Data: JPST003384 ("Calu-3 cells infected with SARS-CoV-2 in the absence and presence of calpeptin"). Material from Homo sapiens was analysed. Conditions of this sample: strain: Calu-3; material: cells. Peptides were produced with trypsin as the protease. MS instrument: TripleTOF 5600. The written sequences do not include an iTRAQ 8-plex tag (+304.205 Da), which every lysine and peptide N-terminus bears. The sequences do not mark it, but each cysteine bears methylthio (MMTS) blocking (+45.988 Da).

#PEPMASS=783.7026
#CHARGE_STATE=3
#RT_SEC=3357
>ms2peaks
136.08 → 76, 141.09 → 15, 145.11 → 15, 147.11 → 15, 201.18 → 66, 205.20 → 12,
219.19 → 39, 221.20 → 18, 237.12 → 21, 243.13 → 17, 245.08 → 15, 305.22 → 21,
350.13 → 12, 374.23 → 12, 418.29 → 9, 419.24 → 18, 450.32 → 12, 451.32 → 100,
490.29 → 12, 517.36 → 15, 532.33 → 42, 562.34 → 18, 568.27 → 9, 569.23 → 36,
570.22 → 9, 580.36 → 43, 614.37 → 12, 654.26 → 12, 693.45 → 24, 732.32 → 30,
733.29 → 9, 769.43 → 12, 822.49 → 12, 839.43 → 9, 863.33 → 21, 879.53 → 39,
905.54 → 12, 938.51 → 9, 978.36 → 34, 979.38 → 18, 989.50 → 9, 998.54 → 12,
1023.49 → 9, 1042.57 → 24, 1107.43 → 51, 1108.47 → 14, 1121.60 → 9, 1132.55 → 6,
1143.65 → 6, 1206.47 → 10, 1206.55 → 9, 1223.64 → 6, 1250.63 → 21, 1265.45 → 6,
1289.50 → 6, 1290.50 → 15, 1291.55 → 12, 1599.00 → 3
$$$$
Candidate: CDYMDEVTYGELEK [almost certain, 99%]
Modifications: only the fixed ones; Calculated mass: 2348.0836 Da; Share of listed intensity explained: 36%; Cleavages seen: 9 of 13; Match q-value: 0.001; Source protein: Heterogeneous nuclear ribonucleoprotein U-like protein 2 (HNRNPUL2, Q1KMD3); Protein positions: 602-615; Protein's organism: Homo sapiens; Neutral mass: 2348.086 Da
Annotation: [(136.08, "Imm-Y"), (350.13, "internal-YGE"), (451.32, "y1"), (562.34, "y2-H2O"), (569.23, "b2"), (580.36, "y2"), (693.45, "y3"), (822.49, "y4"), (863.33, "b4"), (978.36, "b5"), (1042.57, "y6"), (1206.47, "b7"), (1289.50, "b8-H2O")]